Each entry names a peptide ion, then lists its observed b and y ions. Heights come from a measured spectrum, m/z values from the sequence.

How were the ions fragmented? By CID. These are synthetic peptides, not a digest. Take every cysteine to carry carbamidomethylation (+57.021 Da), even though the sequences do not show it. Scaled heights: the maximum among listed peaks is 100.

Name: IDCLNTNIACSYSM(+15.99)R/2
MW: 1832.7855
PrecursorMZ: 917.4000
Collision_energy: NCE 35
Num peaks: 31
322.154 1 y2
389.149 8 b3
409.186 14 y3
502.220 4 y8++
502.233 4 b4
559.242 1 y9++
572.250 11 y4
616.276 6 b5
659.282 34 y5
666.787 1 y11++
717.324 6 b6
723.329 1 y12++
803.345 24 y13++
819.312 51 y6
831.367 9 b7
860.858 3 y14++
890.349 100 y7
944.451 22 b8
1003.434 23 y8
1015.488 14 b9
1117.476 27 y9
1175.518 10 b10
1218.524 23 y10
1262.550 4 b11
1332.567 24 y11
1425.614 7 b12
1445.651 6 y12
1512.646 1 b13
1605.682 1 y13
1659.681 3 b14
1720.709 1 y14

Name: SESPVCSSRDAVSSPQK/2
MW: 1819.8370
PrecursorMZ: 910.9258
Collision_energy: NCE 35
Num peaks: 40
275.171 1 y2
304.114 1 b3
372.224 29 y3
401.167 1 b4
416.214 1 y8++
459.256 9 y4
494.265 2 y9++
495.719 1 b9++
500.235 1 b5
546.288 20 y5
553.233 1 b10++
581.297 1 y11++
638.285 1 b12++
645.357 6 y6
660.266 1 b6
661.312 7 y12++
710.846 1 y13++
716.394 25 y7
725.317 2 b14++
747.298 2 b7
759.372 35 y14++
802.888 100 y15++
831.421 5 y8
834.330 2 b8
867.410 5 y16++
987.522 3 y9
990.431 5 b9
1074.554 4 y10
1105.458 24 b10
1161.586 8 y11
1176.495 10 b11
1275.563 43 b12
1321.616 5 y12
1362.595 14 b13
1420.685 4 y13
1449.627 35 b14
1517.738 1 y14
1546.680 1 b15
1604.770 1 y15
1674.739 4 b16

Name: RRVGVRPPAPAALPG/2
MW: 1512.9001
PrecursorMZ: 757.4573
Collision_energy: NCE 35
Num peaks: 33
286.176 1 y3
313.210 4 b2
357.213 1 y4
411.264 1 b7++
412.278 1 b3
428.250 2 y5
469.299 3 b4
495.309 2 b9++
523.311 2 y11++
525.303 1 y6
568.368 5 b5
579.354 4 b11++
596.340 1 y7
601.356 4 y13++
614.873 3 b12++
671.415 17 b13++
679.407 100 y14++
693.393 16 y8
719.941 36 b14++
724.469 16 b6
790.446 21 y9
821.522 14 b7
918.574 1 b8
946.547 2 y10
1045.615 2 y11
1086.664 1 b10
1102.637 4 y12
1157.701 1 b11
1201.705 21 y13
1228.739 1 b12
1341.823 1 b13
1357.806 3 y14
1438.875 1 b14

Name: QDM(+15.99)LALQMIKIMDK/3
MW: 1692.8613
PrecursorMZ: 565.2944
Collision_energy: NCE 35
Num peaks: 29
197.094 4 y3++
244.093 14 b2
253.636 2 y4++
262.140 7 y2
317.683 5 y5++
374.225 39 y6++
391.128 3 b3
393.180 6 y3
439.746 10 y7++
503.775 42 y8++
506.264 16 y4
575.249 3 b5
594.809 18 b10++
595.835 89 y10++
634.359 11 y5
651.351 36 b11++
652.377 42 y11++
688.333 5 b6
716.872 100 b12++
725.895 73 y12++
747.443 12 y6
774.385 24 b13++
783.409 19 y13++
816.392 2 b7
878.484 14 y7
947.432 1 b8
1006.542 1 y8
1060.517 1 b9
1190.664 1 y10

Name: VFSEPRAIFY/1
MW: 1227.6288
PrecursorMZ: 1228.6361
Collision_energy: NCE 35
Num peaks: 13
442.234 1 y3
463.219 1 b4
513.271 1 y4
560.271 1 b5
669.372 1 y5
716.373 6 b6
766.425 100 y6
787.410 3 b7
895.467 1 y7
900.494 3 b8
982.499 3 y8
1047.562 12 b9
1129.568 1 y9

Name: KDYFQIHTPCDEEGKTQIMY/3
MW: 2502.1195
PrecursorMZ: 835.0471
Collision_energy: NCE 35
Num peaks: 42
277.634 2 b4++
313.122 31 y2
392.207 3 y6++
398.205 8 b6++
407.193 14 b3
426.206 19 y3
466.735 24 b7++
485.239 5 y8++
517.259 22 b8++
554.261 11 b4
554.264 11 y4
607.274 19 y10++
645.800 7 b10++
655.312 50 y5
687.289 38 y11++
703.314 57 b11++
735.816 88 y12++
767.835 46 b12++
783.407 17 y6
786.339 20 y13++
795.404 37 b6
840.428 6 y7
854.869 27 y14++
860.867 14 b14++
911.411 32 y15++
924.915 77 b15++
932.462 70 b7
969.471 19 y8
975.439 76 b16++
975.440 76 y16++
1033.510 65 b8
1048.974 18 y17++
1098.514 45 y9
1161.530 100 b19++
1188.020 93 y19++
1213.541 6 y10
1290.594 2 b10
1373.571 8 y11
1470.624 23 y12
1571.672 4 y13
1708.731 2 y14
1720.727 2 b14

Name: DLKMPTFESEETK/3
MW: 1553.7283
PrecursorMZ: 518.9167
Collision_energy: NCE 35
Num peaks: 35
147.113 1 y1
179.110 1 b3++
189.105 1 y3++
229.118 23 b2
248.160 10 y2
293.157 1 b5++
297.142 4 y5++
343.681 17 b6++
357.213 7 b3
361.664 9 y6++
377.203 6 y3
417.215 12 b7++
435.198 35 y7++
481.736 81 b8++
485.722 5 y8++
488.254 11 b4
525.252 5 b9++
534.248 7 y9++
585.307 4 b5
589.774 10 b10++
593.278 100 y5
599.768 26 y10++
663.816 68 y11++
686.354 33 b6
704.819 15 b12++
720.358 7 y12++
722.320 40 y6
833.423 9 b7
869.389 13 y7
962.465 3 b8
970.436 1 y8
1049.497 1 b9
1067.489 1 y9
1178.540 1 b10
1198.530 1 y10

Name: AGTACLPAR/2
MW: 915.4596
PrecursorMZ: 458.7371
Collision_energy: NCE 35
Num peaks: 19
129.066 1 b2
175.119 7 y1
228.650 1 y4++
230.114 10 b3
246.156 2 y2
301.151 14 b4
308.665 7 y5++
343.209 70 y3
344.184 21 y6++
394.708 49 y7++
423.219 8 y8++
456.293 1 y4
574.265 21 b6
616.324 100 y5
671.318 1 b7
687.361 29 y6
742.355 3 b8
788.408 3 y7
845.430 1 y8

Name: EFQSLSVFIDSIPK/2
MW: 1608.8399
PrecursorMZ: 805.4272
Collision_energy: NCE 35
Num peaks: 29
244.166 11 y2
277.118 1 b2
357.250 5 y3
405.177 2 b3
410.234 1 y7++
444.282 6 y4
492.209 2 b4
503.284 1 y9++
559.309 26 y5
603.342 1 y11++
605.293 12 b5
667.372 9 y12++
672.393 16 y6
692.325 6 b6
740.906 1 y13++
791.393 7 b7
819.461 63 y7
918.529 28 y8
938.462 5 b8
1005.562 100 y9
1051.546 8 b9
1118.646 10 y10
1166.573 7 b10
1205.678 20 y11
1253.605 6 b11
1333.736 3 y12
1366.689 10 b12
1463.742 1 b13
1480.805 1 y13